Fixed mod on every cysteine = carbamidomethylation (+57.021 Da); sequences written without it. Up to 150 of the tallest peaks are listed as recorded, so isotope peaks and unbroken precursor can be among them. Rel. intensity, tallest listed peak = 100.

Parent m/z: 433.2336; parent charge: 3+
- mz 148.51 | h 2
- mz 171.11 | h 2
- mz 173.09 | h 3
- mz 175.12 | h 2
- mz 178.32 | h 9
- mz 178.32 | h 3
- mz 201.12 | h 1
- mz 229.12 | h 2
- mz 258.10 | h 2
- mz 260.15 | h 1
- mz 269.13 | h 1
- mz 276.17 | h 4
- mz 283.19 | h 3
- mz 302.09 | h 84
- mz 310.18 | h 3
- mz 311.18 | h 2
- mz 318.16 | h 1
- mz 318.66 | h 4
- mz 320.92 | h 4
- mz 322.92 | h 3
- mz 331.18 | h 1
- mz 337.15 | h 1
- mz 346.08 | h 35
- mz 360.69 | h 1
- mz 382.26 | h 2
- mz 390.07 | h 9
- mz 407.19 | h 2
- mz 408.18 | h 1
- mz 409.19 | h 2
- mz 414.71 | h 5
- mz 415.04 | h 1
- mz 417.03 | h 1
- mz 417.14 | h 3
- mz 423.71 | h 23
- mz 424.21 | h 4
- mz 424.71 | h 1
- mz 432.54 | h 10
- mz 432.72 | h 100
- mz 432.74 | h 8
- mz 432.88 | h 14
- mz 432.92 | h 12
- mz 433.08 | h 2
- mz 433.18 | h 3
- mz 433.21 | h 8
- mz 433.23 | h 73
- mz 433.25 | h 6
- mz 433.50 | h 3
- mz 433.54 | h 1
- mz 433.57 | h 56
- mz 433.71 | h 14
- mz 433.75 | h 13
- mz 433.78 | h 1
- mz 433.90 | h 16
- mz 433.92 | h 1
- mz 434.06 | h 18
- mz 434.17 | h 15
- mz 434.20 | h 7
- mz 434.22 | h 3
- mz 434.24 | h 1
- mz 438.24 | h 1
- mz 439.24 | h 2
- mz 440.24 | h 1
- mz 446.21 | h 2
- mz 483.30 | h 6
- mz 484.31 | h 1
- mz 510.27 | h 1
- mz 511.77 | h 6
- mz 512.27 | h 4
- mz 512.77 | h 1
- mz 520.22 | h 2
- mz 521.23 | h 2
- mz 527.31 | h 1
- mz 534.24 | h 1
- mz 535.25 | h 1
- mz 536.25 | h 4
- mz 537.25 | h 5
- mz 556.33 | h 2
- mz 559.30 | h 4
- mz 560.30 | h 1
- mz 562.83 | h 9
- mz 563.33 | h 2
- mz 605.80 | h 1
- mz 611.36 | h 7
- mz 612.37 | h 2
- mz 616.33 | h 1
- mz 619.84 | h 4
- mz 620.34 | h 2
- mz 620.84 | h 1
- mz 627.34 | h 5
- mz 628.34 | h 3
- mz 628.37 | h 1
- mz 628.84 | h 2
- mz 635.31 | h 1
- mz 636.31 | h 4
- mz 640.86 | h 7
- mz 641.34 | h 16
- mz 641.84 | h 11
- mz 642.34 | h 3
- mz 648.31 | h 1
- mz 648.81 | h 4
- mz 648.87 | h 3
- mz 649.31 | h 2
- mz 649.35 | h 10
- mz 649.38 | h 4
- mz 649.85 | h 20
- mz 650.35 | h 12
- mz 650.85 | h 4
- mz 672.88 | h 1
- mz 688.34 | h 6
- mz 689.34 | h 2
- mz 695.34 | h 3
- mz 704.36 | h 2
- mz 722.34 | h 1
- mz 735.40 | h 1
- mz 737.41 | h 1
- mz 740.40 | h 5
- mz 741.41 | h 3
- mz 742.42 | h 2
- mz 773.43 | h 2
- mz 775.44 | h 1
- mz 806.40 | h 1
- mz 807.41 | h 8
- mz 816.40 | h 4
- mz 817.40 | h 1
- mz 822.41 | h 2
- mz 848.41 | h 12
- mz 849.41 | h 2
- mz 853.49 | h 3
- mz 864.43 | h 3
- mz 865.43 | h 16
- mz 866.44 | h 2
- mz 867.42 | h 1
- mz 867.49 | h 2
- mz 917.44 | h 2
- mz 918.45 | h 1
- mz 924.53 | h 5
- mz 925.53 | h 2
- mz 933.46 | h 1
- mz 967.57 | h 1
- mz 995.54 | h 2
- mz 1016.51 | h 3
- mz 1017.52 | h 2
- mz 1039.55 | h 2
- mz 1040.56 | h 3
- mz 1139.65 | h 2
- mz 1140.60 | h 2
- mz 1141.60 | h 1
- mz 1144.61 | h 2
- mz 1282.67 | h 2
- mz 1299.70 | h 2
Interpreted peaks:
- y1, 175.12
- y2, 276.17
- y6, 704.36
- y8, 933.46
- z2, 260.15
- z4, 446.21
- z5, 559.30
- z6, 688.34
- z7, 816.40
- z8, 917.44
- z9, 1016.51
- z10, 1144.61
- b9++, 511.77
- c2, 283.19
- c3, 382.26
- c4, 483.30
- c5, 611.36
- c6, 740.40
- c7, 853.49
- c8, 924.53
- c9, 1039.55
- c10, 1140.60
- z7+H, 817.40
- z8+H, 918.45
- z9+H, 1017.52
- precursor+++, 433.23
- precursor++, 649.35
- c4 M+1, 484.31
- b9++ M+1, 512.27
- b9++ M+2, 512.77
- z5 M+1, 560.30
- c5 M+1, 612.37
- z6 M+1, 689.34
- c6 M+1, 741.41
- c8 M+1, 925.53
- c9 M+1, 1040.56
- c10 M+1, 1141.60
Potential peptides: {"HKVTQEIADTR": "99%"}
Modified residues: none | Theoretical neutral mass: 1296.6786 Da | Error: +0.3 ppm | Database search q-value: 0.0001 | Order not fixed by the main ion series: none

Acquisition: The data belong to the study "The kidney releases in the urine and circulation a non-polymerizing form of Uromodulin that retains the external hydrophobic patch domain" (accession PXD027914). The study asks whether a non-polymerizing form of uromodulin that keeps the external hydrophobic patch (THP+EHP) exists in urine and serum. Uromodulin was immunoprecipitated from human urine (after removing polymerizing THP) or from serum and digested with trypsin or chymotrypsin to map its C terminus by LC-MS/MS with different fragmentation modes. Experimental condition: organism: Homo sapiens; method: Orbitrap Fusion Lumos, trypsin digest, EThcD. The digest was prepared with trypsin. Precursor fragmentation: EThcD.